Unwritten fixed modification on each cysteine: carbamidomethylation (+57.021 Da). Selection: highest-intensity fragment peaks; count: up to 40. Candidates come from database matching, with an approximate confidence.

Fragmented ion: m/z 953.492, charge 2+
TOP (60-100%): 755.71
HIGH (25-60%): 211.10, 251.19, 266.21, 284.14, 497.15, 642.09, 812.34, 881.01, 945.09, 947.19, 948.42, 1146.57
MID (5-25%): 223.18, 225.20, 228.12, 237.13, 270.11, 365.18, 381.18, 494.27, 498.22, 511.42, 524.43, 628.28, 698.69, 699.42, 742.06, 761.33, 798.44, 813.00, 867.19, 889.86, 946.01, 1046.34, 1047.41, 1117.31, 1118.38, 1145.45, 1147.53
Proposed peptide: ARPGDMGFDVVHLNLHK
Confidence: near certain, 99%
PTMs: none; Explained intensity: 43%; Cleavages seen: 9 of 16; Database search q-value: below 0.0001; Source protein: Probable glycine dehydrogenase (decarboxylating) subunit 2 (gcvPB, P54377); Protein's organism: Bacillus subtilis; Measured neutral mass: 1904.969 Da
Peak assignments:
m/z 284.14: y2+
m/z 511.42: y4+
m/z 761.33: y6+
m/z 228.12: b2+
m/z 497.15: b5+
m/z 628.28: b6+
m/z 947.19: b9+
m/z 1046.34: b10+
m/z 1145.45: b11+
m/z 642.09: b12++
m/z 266.21: y2-H2O+
m/z 494.27: y4-NH3+
m/z 211.10: b2-NH3+
m/z 365.18: b4-NH3+
m/z 498.22: b5+ iso1

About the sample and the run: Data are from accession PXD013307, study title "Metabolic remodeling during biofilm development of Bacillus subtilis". Source organism: Bacillus subtilis subsp. subtilis NCIB 3610 = ATCC 6051 = DSM 10. Sample conditions: strain: NCIB 3610; material: pellicle biofilm cells; time: 32 h. Protein cleavage by trypsin. For these spectra the fragmentation method was HCD. The fragment scans are low resolution (about ±0.5 m/z).